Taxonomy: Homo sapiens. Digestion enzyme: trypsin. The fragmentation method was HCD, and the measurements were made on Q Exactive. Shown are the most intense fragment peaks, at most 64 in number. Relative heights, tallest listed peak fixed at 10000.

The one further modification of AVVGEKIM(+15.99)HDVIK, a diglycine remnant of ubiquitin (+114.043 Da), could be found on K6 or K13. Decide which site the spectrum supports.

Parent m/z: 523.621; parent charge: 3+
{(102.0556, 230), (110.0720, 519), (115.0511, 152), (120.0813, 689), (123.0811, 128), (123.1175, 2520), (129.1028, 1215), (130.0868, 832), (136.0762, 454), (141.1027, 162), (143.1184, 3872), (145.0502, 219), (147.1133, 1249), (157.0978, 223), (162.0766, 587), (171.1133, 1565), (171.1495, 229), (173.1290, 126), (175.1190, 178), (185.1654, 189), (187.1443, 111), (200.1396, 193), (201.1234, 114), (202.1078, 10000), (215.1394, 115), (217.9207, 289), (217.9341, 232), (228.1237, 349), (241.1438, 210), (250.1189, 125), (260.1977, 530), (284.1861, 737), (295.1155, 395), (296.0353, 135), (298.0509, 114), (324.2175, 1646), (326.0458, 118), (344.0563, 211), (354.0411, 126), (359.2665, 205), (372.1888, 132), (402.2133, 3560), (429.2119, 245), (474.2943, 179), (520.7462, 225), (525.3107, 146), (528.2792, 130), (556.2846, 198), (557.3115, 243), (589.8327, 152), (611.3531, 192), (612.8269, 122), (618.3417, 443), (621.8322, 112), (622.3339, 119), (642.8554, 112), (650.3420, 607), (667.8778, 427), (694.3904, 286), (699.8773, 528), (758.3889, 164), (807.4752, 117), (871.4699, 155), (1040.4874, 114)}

Take y1 at 147.1133, y2 at 260.1977 and y3 at 359.2665: this evidence fits K6 and not K13. Result: site K6, AVVGEK(+114.04)IM(+15.99)HDVIK.

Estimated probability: 99%
Fragment ions: 147.1133 is y1; 260.1977 is y2; 359.2665 is y3; 474.2943 is y4; 611.3531 is y5; 758.3889 is y6; 871.4699 is y7; 557.3115 is y8^2; 621.8322 is y9^2; 650.3420 is y10^2; 699.8773 is y11^2; 171.1133 is b2; 129.1028 is y1-H2O; 130.0868 is y1-NH3; 694.3904 is y6-CH4SO; 807.4752 is y7-CH4SO; 525.3107 is y8-CH4SO^2; 589.8327 is y9-CH4SO^2; 612.8269 is y9-H2O^2; 618.3417 is y10-CH4SO^2; 667.8778 is y11-CH4SO^2; 143.1184 is a2; 429.2119 is int(GEK(+114.04)); 528.2792 is int(VGEK(+114.04)); 102.0556 is imm E; 110.0720 is imm H; 622.3339 is y9^2 M+1